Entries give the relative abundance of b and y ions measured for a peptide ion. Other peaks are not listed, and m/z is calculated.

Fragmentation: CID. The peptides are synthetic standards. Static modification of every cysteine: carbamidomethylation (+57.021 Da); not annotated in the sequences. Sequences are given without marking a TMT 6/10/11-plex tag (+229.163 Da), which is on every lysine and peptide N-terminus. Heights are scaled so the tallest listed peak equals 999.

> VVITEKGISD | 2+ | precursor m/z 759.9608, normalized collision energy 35
  (329.24 728) b1
  (428.31 812) b2
  (489.77 21) y7++
  (541.39 728) b3
  (564.87 749) b6++
  (593.38 375) b7++
  (642.44 208) b4
  (649.93 62) b8++
  (748.44 500) y5
  (771.48 291) b5
  (877.48 250) y6
  (978.53 853) y7
  (1091.61 708) y8
  (1128.74 42) b6
  (1190.68 999) y9

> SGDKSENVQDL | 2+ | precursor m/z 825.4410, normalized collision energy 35
  (467.27 20) b5++
  (489.25 180) b3
  (531.80 70) b6++
  (588.82 190) b7++
  (638.83 150) y9++
  (702.38 320) b9++
  (759.89 999) b10++
  (804.37 10) y7
  (846.51 10) b4
  (933.54 20) b5
  (1062.58 30) b6
  (1161.63 130) y8
  (1176.63 20) b7
  (1275.69 50) b8
  (1276.66 10) y9
  (1333.68 10) y10

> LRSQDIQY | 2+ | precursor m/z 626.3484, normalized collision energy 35
  (310.14 20) y2
  (343.25 40) b1
  (357.73 30) b4++
  (415.24 999) b5++
  (423.22 20) y3
  (471.78 160) b6++
  (499.36 30) b2
  (535.81 879) b7++
  (586.39 30) b3
  (714.45 20) b4
  (829.47 160) b5
  (909.44 30) y7
  (942.56 150) b6
  (1070.62 40) b7

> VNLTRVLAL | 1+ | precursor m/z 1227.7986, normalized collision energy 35
  (415.29 24) y4
  (443.28 190) b2
  (556.37 238) b3
  (571.39 59) y5
  (657.41 250) b4
  (672.44 119) y6
  (785.52 226) y7
  (813.51 571) b5
  (899.57 95) y8
  (912.58 166) b6
  (1025.67 226) b7
  (1096.70 999) b8

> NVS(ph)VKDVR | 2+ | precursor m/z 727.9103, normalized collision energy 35
  (274.19 999) y2
  (344.21 80) b1
  (389.21 40) y3
  (443.28 100) b2
  (556.31 20) y7++
  (591.32 40) b6++
  (610.28 40) b3
  (640.85 40) b7++
  (709.35 110) b4
  (746.47 120) y4
  (845.54 190) y5
  (1012.54 60) y6
  (1066.61 80) b5
  (1111.61 30) y7
  (1181.63 799) b6
  (1280.70 80) b7

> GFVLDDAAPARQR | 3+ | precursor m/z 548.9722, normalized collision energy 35
  (175.12 70) y1
  (230.14 90) y3++
  (287.19 20) b1
  (303.18 30) y2
  (314.19 130) y5++
  (349.71 759) y6++
  (385.23 999) y7++
  (434.26 30) b2
  (442.74 639) y8++
  (459.28 10) y3
  (500.25 60) y9++
  (530.32 80) y4
  (533.33 210) b3
  (556.79 20) y10++
  (606.33 20) y11++
  (627.37 100) y5
  (646.41 40) b4
  (671.87 150) b11++
  (679.86 150) y12++
  (698.41 30) y6
  (735.90 270) b12++
  (761.44 290) b5
  (876.47 370) b6
  (884.47 10) y8
  (947.50 240) b7
  (1018.54 30) b8

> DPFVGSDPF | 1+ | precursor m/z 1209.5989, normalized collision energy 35
  (345.20 20) b1
  (589.32 50) b3
  (688.39 90) b4
  (745.41 30) b5
  (832.44 40) b6
  (865.41 80) y8
  (947.47 999) b7
  (1044.52 70) b8

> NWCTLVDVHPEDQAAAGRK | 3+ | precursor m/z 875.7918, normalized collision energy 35
  (330.72 25) y4++
  (344.21 63) b1
  (376.28 190) y1
  (401.76 25) y6++
  (465.79 278) y7++
  (523.30 114) y8++
  (530.29 63) b2
  (532.38 25) y2
  (587.82 76) y9++
  (589.40 51) y3
  (636.35 544) y10++
  (660.44 89) y4
  (677.84 89) b9++
  (690.32 126) b3
  (704.88 139) y11++
  (726.37 38) b10++
  (731.47 63) y5
  (754.41 999) y12++
  (790.89 101) b11++
  (791.37 190) b4
  (802.51 379) y6
  (811.93 278) y13++
  (848.40 303) b12++
  (861.46 228) y14++
  (904.45 139) b5
  (912.43 63) b13++
  (918.00 38) y15++
  (930.57 177) y7
  (947.95 51) b14++
  (968.53 89) y16++
  (983.47 38) b15++
  (1003.52 126) b6
  (1018.99 76) b16++
  (1045.60 76) y8
  (1047.50 25) b17++
  (1048.54 101) y17++
  (1118.55 632) b7
  (1125.55 126) b18++
  (1141.58 101) y18++
  (1174.64 38) y9
  (1217.62 278) b8
  (1271.69 468) y10
  (1354.68 76) b9
  (1408.75 63) y11
  (1580.77 13) b11
  (1622.84 13) y13
  (1695.80 76) b12

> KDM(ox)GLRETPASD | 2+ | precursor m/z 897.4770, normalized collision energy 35
  (587.43 125) b1
  (588.35 42) b6++
  (652.87 83) b7++
  (702.46 999) b2
  (703.40 250) b8++
  (751.92 42) b9++
  (775.36 42) y7
  (787.44 125) b10++
  (830.96 208) b11++
  (849.49 83) b3
  (888.44 83) y8
  (945.46 42) y9
  (1092.50 416) y10
  (1207.53 42) y11
  (1573.88 42) b10

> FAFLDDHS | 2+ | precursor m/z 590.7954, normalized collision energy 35
  (243.11 90) y2
  (358.14 190) y3
  (377.24 40) b1
  (448.28 70) b2
  (473.16 40) y4
  (538.27 509) b7++
  (595.34 100) b3
  (708.43 140) b4
  (733.32 20) y6
  (804.35 30) y7
  (823.46 809) b5
  (938.48 999) b6

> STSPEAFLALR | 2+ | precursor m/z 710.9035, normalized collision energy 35
  (288.20 50) y2
  (317.20 260) b1
  (359.24 50) y3
  (418.25 260) b2
  (458.77 30) y8++
  (472.32 90) y4
  (505.28 480) b3
  (602.33 50) b4
  (619.39 80) y5
  (690.43 999) y6
  (731.38 709) b5
  (802.41 799) b6
  (819.47 50) y7
  (916.53 979) y8
  (949.48 759) b7
  (1003.56 500) y9
  (1062.57 460) b8
  (1104.60 509) y10
  (1133.60 589) b9
  (1246.69 380) b10